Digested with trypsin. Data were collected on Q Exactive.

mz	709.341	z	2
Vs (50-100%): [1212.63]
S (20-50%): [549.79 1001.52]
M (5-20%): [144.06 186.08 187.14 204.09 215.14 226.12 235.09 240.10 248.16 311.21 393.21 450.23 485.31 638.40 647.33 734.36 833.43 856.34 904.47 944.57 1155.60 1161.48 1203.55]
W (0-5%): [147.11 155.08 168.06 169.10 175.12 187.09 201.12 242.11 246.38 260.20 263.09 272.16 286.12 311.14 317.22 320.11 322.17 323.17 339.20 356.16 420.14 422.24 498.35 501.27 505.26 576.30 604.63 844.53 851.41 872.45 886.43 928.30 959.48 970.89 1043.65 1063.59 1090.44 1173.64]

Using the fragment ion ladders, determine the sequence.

Neutral precursor mass: 1416.667 Da, from m/z 709.341 at charge 2+.

In the y series, reading runs from the C-terminus and begins at water plus a proton (19.018):
y1 147.11: +128.09 = K
y2 248.16: +101.05 = T
y? 505.26: +257.10 = a gap consistent with A + W, or E + Q
y? 576.30: +71.04 = A
y? 647.33: +71.03 = A
y? 734.36: +87.03 = S
y? 833.43: +99.07 = V
y? 904.47: +71.04 = A
y? 1001.52: +97.05 = P
y? 1155.60: +154.08 = a gap consistent with G + P
Spacing between the final y ion and MH+: 262.07 = a gap consistent with D + M(+15.99), or M + M

b ions, from the N-terminus, starting at a proton (1.007):
b2 263.09: +262.08 = a gap consistent with D + F, or M + M
b3 320.11: +57.02 = G

Given the precursor mass, the b ion at 320.11 and the y ion at 1001.52 break bonds that are 97.05 apart: P

Result: {262.08}GPPAVSAA{257.10}TK, incomplete where a mass is shown.

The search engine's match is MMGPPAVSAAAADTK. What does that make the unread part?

The gap of 262.08 is MM, calculated 262.081.
The gap of 257.10 is AAD, calculated 257.101.
Peptide mass: 1416.674 Da (calculated).

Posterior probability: 0.99
Assigned peaks: 147.11 y1 | 235.09 a2 | 248.16 y2 | 263.09 b2 | 286.12 int(MGP) | 320.11 b3 | 323.17 int(GPPA) | 501.27 y11²⁺ | 505.26 y5 | 549.79 y12²⁺ | 576.30 y6 | 647.33 y7 | 734.36 y8 | 833.43 y9 | 904.47 y10 | 1001.52 y11 | 1155.60 y13